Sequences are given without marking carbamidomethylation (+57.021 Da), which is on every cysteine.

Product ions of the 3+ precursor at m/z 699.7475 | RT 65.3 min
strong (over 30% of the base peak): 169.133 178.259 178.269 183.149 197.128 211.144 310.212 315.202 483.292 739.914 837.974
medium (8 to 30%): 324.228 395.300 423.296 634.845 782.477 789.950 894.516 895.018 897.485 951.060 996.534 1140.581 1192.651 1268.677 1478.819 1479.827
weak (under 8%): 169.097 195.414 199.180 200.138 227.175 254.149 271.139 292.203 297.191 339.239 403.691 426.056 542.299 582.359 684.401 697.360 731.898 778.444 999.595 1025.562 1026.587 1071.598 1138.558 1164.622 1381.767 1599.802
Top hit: VPIIPVPLKDQDSLVPAPAK, probability 99%
Mods: none | Elemental formula: C98H165N23O27 | Monoisotopic mass: 2096.2245 Da | Cleavages seen: 12 of 19 | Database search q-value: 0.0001 | From protein: Microtubule associated protein 6 (MAP6, A0A8I5NZJ8) | Location: 729-748 | Neutral mass: 2096.221 Da
Assigned peaks: 169.097 int(PA); 169.133 a2; 183.149 int(PI-CO); 197.128 b2; 199.180 int(II-CO); 200.138 y2-H2O; 211.144 int(PI); 227.175 int(II); 292.203 b3-H2O; 297.191 y3-H2O; 310.212 b3; 315.202 y3; 324.228 int(PII); 339.239 int(PLK); 395.300 a4; 423.296 b4; 483.292 y5; 582.359 y6; 634.845 y12^2; 739.914 y14^2; 782.477 y8; 837.974 y16^2; 894.516 y17^2; 895.018 y17^2 M+1; 951.060 y18^2; 1025.562 y10; 1140.581 y11; 1268.677 y12; 1381.767 y13; 1478.819 y14; 1479.827 y14 M+1

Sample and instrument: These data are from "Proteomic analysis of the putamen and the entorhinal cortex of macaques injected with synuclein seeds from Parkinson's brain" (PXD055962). Conditions of this sample: organism: Papio (baboon). For digestion, trypsin was used. Fragment spectra were generated by HCD and measured on Orbitrap Fusion Lumos.